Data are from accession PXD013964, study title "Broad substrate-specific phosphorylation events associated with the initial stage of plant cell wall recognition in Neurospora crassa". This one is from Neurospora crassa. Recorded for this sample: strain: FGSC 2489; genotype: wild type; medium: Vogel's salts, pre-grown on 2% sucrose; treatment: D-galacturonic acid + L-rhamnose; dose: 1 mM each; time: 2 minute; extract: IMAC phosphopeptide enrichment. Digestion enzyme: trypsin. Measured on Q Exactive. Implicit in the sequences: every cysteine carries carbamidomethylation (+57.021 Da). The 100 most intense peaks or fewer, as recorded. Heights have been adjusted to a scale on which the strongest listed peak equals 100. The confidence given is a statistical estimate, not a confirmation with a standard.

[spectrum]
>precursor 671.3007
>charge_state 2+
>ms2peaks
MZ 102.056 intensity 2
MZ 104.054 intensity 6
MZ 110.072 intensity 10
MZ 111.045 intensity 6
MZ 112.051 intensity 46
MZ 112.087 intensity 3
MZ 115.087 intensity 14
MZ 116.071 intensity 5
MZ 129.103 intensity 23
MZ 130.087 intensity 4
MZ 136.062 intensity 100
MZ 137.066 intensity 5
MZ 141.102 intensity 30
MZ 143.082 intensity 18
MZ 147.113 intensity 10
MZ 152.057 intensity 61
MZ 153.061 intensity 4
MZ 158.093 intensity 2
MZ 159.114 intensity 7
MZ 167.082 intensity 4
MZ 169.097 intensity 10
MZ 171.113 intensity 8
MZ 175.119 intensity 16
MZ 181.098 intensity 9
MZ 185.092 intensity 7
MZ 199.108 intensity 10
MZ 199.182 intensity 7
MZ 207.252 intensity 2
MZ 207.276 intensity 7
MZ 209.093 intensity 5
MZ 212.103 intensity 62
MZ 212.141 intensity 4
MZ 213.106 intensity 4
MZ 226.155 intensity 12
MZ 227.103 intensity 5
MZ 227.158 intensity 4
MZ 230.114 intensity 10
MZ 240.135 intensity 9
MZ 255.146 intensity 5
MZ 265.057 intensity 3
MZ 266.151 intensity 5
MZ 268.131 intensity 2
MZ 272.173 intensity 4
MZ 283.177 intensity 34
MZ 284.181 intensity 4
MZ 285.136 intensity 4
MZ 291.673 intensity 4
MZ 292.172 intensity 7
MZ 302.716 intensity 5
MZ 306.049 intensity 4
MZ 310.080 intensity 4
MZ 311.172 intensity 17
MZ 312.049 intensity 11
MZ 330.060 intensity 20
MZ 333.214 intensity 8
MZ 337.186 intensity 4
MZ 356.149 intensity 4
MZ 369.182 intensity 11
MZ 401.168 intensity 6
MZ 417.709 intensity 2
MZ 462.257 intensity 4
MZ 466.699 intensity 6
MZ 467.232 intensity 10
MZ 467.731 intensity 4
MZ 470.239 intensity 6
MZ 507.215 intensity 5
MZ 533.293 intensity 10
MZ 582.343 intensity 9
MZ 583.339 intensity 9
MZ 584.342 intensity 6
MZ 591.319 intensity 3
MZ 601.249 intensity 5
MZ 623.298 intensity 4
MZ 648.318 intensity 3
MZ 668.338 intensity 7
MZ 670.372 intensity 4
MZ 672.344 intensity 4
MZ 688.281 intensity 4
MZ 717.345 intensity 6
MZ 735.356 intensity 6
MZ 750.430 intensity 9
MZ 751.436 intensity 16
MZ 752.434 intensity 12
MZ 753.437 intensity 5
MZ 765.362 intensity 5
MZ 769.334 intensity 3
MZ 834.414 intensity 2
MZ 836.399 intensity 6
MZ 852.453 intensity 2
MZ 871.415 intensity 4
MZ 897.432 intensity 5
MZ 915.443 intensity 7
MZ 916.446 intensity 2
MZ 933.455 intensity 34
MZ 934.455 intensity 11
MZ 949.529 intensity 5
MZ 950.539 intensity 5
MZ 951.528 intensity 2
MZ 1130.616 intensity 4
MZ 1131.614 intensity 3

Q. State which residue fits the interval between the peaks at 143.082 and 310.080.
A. The difference is 166.998, which corresponds to serine (S) with phosphorylation, residue mass 166.998.

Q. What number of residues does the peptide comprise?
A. Residue count: 13.

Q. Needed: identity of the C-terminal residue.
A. K (lysine).

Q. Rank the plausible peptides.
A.
1) AAS(ph)VPTSDAESVK	almost certain

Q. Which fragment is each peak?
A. 102.056 Imm-E | 115.087 a2 | 129.103 y1-H2O | 130.087 y1-NH3 | 143.082 b2 | 147.113 y1 | 212.103 b3-H3PO4 | 213.106 b3-H3PO4 isotope | 310.080 b3 | 311.172 b4-H3PO4 | 333.214 y3 | 401.168 int PTSD | 462.257 y4 | 467.232 y9²⁺ | 467.731 y9²⁺ isotope | 533.293 y5 | 601.249 int PTSDAE | 648.318 y6 | 717.345 y7-H2O | 735.356 y7 | 836.399 y8 | 915.443 y9-H2O | 916.446 y9-H2O isotope | 933.455 y9 | 934.455 y9 isotope

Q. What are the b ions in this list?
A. b2 and b3.

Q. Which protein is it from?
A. VASt domain-containing protein (NCU06999, V5IMX1), residues 1026 to 1038.